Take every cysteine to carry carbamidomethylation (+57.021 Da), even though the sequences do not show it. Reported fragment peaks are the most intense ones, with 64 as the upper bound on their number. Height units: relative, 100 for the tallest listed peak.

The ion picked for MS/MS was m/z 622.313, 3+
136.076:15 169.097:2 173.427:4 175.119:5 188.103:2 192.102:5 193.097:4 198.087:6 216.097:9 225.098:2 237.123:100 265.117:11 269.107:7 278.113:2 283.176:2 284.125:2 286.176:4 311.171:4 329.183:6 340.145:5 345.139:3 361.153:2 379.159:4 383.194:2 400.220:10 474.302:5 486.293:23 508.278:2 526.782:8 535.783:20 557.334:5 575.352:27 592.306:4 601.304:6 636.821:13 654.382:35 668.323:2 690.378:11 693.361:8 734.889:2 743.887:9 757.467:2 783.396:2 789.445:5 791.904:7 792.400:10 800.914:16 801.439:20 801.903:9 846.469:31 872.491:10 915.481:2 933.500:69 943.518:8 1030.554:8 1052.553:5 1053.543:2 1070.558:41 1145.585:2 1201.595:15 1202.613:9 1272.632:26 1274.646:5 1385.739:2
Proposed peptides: {"TYNTIAMHSGVDTSVLR": "confident, 99%"}
Mods: none
Chemical formula: C79H129N23O27S
Monoisotopic mass: 1863.9149 Da
Intensity explained: 76%
Bond coverage: 13 of 16
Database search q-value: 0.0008
Species: Homo sapiens
Peptide ends: one end was not made by the enzyme
Fragment ions: Y immonium = 136.076, y1 = 175.119, internal NT-28 = 188.103, internal NT-18 = 198.087, internal NT = 216.097, internal HS = 225.098, a2 = 237.123, b2 = 265.117, internal MH = 269.107, internal YN = 278.113, internal TIA = 286.176, internal NTI-18 = 311.171, internal NTI = 329.183, internal AMH = 340.145, b3-18 = 361.153, b3 = 379.159, internal NTIA = 400.220, y4 = 474.302, y10-18^2+ = 526.782, y10^2+ = 535.783, y5-18 = 557.334, y5 = 575.352, y11^2+ = 601.304, y12^2+ = 636.821, y6 = 690.378, y13^2+ = 693.361, y14-18^2+ = 734.889, y14^2+ = 743.887, y7 = 789.445, y15-18^2+ = 791.904, y15-17^2+ = 792.400, y15^2+ = 800.914, y8 = 846.469, y9-18 = 915.481, y9 = 933.500, y10-18 = 1052.553, y10-17 = 1053.543, y10 = 1070.558, y11 = 1201.595, y12 = 1272.632

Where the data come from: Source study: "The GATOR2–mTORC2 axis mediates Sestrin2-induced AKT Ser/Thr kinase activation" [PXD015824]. Organism: Homo sapiens. Protease for the digest: trypsin. Instrument: Orbitrap Fusion (fragmentation by HCD).